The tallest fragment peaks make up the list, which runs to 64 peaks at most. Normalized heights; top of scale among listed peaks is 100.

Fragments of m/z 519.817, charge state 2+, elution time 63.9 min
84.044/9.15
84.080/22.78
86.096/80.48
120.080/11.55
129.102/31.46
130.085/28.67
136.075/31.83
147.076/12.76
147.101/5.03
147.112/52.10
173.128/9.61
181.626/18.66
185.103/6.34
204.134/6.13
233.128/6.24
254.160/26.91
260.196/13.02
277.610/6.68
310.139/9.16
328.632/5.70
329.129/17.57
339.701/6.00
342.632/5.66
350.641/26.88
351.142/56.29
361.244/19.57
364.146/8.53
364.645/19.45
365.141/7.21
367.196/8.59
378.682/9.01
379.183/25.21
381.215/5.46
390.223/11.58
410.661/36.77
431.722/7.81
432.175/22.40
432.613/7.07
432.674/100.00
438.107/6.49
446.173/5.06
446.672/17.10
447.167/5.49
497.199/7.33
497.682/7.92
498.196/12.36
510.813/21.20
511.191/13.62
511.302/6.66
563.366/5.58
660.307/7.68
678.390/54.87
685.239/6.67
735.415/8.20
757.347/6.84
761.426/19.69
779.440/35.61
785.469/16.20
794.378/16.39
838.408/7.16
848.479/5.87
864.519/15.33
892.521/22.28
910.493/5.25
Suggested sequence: PRPVLDTLK
ID confidence: 0.98
Theoretical neutral mass: 1037.6233 Da
Bonds covered: 5 of 8
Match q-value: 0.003
Protein match: DEAD-box ATP-dependent RNA helicase 35 (RH35, Q9LU46)
Organism: Arabidopsis thaliana
Measured neutral mass: 1037.619 Da
Specificity: one end was not made by the enzyme
Residues the ladder does not order: P1-R2, P3-L5
Fragment ions:
imm(K-NH3): 84.08
imm(L/I): 86.10
y1-H2O: 129.10
y1-NH3: 130.09
y1: 147.11
b2: 254.16
y2: 260.20
b6^2+: 339.70
y3: 361.24
b7-H2O^2+: 381.22
b7^2+: 390.22
p-H2O^2+: 510.81
p-NH3^2+: 511.30
b5: 563.37
b6: 678.39
b7-H2O: 761.43
b7: 779.44
y7: 785.47
b8: 892.52

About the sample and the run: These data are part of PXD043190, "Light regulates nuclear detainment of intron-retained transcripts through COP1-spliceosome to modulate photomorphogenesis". Origin (species): Arabidopsis thaliana. Sample details: genotype: DCS2 overexpression (YFP tag); treatment: immunoprecipitation bait DCS2 (YFP tag). Protein digestion was performed with trypsin. The instrument was Orbitrap Fusion, and the fragmentation method was HCD.